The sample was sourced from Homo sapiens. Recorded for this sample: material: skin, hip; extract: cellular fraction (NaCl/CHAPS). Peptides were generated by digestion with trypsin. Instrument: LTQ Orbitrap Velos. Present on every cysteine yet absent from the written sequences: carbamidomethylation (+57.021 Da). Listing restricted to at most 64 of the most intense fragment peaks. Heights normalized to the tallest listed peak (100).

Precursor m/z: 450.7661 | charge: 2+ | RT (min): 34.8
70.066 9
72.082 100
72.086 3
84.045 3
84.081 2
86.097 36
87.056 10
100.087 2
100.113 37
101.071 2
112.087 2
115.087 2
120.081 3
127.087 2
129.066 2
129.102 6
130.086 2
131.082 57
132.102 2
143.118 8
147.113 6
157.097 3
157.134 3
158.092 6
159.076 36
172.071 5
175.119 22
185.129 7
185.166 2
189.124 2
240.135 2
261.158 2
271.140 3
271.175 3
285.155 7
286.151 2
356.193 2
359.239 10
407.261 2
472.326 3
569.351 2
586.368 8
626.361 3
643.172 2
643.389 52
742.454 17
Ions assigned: 72.082 = immonium V, 86.097 = immonium L/I, 87.056 = immonium N, 112.087 = immonium R-NH3, 129.102 = int VG-CO, 131.082 = a2, 157.097 = int VG, 157.134 = int LA-CO, 158.092 = y1-NH3, 159.076 = b2, 172.071 = int GN, 175.119 = y1, 185.129 = int LA, 240.135 = b3-H2O, 271.140 = int VGN, 271.175 = y2-NH3, 285.155 = int GNL, 356.193 = int GNLA, 359.239 = y3, 472.326 = y4, 586.368 = y5, 626.361 = y6-NH3, 643.389 = y6, 742.454 = y7
Peptide call: SAVGNLALR
ID confidence: 0.99
Close rivals: n/a
Modifications: none
Chemical formula: C38H69N13O12
Intensity explained: 81%
Backbone bonds with an ion: 6 of 8
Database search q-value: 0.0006
Protein match: Olfactomedin-like protein 1 (OLFML1, Q6UWY5)
Residues: 83-91
Taxon: Homo sapiens
Observed mass: 899.518 Da